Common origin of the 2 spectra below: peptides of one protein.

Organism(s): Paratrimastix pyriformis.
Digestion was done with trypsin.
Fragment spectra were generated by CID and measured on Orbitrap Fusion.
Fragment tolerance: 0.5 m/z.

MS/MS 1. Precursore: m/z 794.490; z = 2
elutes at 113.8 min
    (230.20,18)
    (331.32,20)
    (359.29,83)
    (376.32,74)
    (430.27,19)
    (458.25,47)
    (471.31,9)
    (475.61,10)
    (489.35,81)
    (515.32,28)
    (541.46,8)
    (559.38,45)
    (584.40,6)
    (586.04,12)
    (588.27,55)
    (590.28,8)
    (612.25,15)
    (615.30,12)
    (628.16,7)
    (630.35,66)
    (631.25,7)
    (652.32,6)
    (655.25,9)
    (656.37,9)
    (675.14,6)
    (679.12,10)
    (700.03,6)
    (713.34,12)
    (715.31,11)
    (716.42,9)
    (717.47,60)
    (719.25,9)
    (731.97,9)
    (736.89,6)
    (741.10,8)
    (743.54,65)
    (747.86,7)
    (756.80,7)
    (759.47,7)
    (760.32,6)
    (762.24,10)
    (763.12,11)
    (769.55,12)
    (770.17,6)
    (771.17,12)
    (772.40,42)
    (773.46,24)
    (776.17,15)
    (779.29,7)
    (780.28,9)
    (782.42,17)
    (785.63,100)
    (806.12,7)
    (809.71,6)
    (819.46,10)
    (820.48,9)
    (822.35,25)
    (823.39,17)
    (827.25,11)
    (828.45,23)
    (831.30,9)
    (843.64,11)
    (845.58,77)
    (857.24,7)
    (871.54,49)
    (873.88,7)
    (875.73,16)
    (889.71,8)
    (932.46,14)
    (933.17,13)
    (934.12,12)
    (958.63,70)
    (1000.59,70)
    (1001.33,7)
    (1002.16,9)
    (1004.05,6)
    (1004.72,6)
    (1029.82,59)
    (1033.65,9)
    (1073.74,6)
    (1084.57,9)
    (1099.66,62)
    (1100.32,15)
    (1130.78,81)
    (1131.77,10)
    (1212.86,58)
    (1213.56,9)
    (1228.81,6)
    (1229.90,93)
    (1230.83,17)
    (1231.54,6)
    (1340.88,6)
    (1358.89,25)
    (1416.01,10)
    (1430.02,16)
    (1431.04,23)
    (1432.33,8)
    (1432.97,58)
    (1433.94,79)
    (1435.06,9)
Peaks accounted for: 331.32 (a1), 359.29 (b1), 376.32 (y1), 430.27 (a2), 458.25 (b2), 489.35 (y2), 515.32 (y7++), 559.38 (b3), 588.27 (y3), 630.35 (b4), 631.25 (b4 13C), 717.47 (y4), 743.54 (b5), 785.63 (parent-H2O++), 845.58 (y5), 871.54 (b6), 958.63 (y6), 1000.59 (b7), 1029.82 (y7), 1099.66 (b8), 1130.78 (y8), 1131.77 (y8 13C), 1212.86 (b9), 1229.90 (y9), 1230.83 (y9 13C)
First choice: (+229.16)-EVTALQEVLK(+229.16)
Est. probability: 0.99

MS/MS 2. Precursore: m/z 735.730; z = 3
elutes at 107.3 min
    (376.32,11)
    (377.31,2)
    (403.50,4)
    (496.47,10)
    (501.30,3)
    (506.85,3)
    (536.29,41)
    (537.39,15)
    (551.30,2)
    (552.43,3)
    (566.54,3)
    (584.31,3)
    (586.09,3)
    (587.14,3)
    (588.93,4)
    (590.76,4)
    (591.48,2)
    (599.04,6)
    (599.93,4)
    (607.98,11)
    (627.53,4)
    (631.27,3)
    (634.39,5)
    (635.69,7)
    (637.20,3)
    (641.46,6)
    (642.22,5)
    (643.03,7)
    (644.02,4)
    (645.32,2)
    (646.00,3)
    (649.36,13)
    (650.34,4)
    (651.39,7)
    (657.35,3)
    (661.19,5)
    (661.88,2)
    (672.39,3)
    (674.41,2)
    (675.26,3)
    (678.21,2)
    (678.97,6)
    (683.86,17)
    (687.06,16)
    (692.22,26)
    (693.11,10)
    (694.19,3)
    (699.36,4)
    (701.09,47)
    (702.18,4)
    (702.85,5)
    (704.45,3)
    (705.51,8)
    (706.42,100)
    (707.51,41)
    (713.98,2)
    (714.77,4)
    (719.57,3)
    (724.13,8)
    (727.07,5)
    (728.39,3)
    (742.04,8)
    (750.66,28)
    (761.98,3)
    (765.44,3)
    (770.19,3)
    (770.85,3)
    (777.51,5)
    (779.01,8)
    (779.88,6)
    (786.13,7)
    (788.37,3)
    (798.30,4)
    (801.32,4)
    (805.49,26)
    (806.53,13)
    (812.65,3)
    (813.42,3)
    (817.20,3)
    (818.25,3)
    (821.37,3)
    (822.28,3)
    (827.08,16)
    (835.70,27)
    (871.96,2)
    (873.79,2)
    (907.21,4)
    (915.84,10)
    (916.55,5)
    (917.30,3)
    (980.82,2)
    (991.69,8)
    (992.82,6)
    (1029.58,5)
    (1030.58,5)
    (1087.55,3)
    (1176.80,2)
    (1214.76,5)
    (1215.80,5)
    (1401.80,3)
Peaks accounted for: 376.32 (y1), 377.31 (y1 13C), 496.47 (y6++), 536.29 (y2), 537.39 (y2 13C), 588.93 (y8++), 607.98 (b9++), 649.36 (y3), 650.34 (y3 13C), 701.09 (b10++), 706.42 (y4), 707.51 (y4 13C), 750.66 (b11++), 779.01 (b12++), 805.49 (y5), 806.53 (y5 13C), 835.70 (b13++), 915.84 (b14++), 916.55 (b6), 991.69 (y6), 992.82 (y6 13C), 1029.58 (b7)
First choice: VDDNK(+229.16)DLGQWVGLC(+57.02)K(+229.16)
Est. probability: 0.99

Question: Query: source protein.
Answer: 40S ribosomal protein S12 (PAPYR_5805, A0ABQ8UL29).

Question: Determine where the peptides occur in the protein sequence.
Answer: EVTALQEVLK (271-280), VDDNKDLGQWVGLCK (336-350).

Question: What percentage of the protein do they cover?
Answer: 6% (25 of 393 residues).